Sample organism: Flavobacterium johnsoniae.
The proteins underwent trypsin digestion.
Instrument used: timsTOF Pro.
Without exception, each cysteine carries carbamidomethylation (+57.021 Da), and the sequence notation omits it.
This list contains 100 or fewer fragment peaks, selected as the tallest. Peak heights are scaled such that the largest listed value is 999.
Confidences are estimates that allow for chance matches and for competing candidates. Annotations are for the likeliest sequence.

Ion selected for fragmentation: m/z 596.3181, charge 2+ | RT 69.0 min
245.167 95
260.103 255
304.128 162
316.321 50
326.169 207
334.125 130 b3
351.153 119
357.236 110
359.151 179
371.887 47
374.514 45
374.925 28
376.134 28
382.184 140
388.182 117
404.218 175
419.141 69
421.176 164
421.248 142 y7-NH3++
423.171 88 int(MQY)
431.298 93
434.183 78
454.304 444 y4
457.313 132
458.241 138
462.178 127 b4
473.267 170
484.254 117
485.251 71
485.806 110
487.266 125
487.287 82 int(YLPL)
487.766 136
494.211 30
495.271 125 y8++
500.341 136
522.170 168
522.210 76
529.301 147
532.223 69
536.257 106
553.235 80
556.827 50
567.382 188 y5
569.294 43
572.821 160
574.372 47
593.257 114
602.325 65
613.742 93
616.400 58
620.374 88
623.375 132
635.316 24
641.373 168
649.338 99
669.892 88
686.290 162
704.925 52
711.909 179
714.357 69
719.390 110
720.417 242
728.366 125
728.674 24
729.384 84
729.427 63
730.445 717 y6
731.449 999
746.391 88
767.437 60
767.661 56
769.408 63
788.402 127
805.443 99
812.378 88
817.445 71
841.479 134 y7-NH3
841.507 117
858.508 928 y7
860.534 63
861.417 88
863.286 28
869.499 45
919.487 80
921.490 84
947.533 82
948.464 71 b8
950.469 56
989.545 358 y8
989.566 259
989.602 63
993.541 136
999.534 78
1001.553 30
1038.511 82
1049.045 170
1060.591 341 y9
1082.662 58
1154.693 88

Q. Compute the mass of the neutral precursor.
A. 1190.622 Da, i.e. (m/z − 1.00728) × 2.

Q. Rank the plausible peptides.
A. MAMQYLPLPK (0.99)

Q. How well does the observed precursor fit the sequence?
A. The theoretical m/z is 596.3169, which gives an error of +2.1 ppm.

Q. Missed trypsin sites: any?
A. Count: 0.

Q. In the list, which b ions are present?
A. b3, b4 and b8.

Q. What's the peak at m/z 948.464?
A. Ion b8 is the peak at m/z 948.464: the first 8 residues (MAMQYLPL), charge 1+.